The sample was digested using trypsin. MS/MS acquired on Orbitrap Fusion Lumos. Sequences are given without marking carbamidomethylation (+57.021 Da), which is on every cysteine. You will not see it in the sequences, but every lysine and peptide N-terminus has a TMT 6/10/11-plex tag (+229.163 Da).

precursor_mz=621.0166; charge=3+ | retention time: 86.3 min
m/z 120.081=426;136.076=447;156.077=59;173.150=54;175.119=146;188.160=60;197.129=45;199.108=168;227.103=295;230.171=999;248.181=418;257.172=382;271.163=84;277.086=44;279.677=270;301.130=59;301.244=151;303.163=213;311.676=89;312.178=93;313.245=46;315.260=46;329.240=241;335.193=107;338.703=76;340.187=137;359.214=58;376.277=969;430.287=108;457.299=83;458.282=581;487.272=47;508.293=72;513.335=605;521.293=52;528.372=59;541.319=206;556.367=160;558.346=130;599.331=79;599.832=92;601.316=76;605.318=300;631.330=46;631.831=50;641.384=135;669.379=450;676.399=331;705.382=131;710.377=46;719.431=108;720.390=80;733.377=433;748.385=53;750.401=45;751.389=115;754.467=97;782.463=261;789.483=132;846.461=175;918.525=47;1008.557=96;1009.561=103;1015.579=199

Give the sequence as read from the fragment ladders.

For the precursor at m/z 621.0166 in charge state 3+, the neutral mass is 1860.028 Da.

The y series goes from the C-terminus, and its starting value is water plus a proton (19.018):
y1 376.277: +357.259 = K(+229.16)
y2 513.335: +137.058 = H
y3 676.399: +163.064 = Y
y4 789.483: +113.084 = L/I
y5 918.525: +129.042 = E
y6 1015.579: +97.054 = P
Delta (MH+ - last y): 845.46 = unidentified residues

b ions read from the N-terminal end; the starting point is a proton (1.007):
b1 329.240: +328.233 = V with the terminal +229.16
b2 458.282: +129.042 = E
b3 605.318: +147.036 = M(+15.99)
b4 733.377: +128.059 = Q
b5 846.461: +113.084 = L/I

The peptide comes out as VEM[Oxidation]QLPELYHK, calculated mass 1860.022 Da. The steps do not tell L from I, so the letters chosen there are not shown by the ladders.

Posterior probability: 99%
Explained peaks: Imm-Y 136.076; int PE-CO 199.108; int PE 227.103; cleaved tag 230.171; y2++ 257.172; int EM[Oxidation] 277.086; int YH 301.130; a1 301.244; b1 329.240; y3++ 338.703; int LPE 340.187; y1 376.277; a2 430.287; b2 458.282; y6++ 508.293; y2 513.335; b3-CH4SO 541.319; b3 605.318; b4-CH4SO 669.379; y3 676.399; a4 705.382; b4 733.377; b5-CH4SO 782.463; y4 789.483; b5 846.461; y5 918.525; b7-CH4SO 1008.557; b7-CH4SO iso1 1009.561; y6 1015.579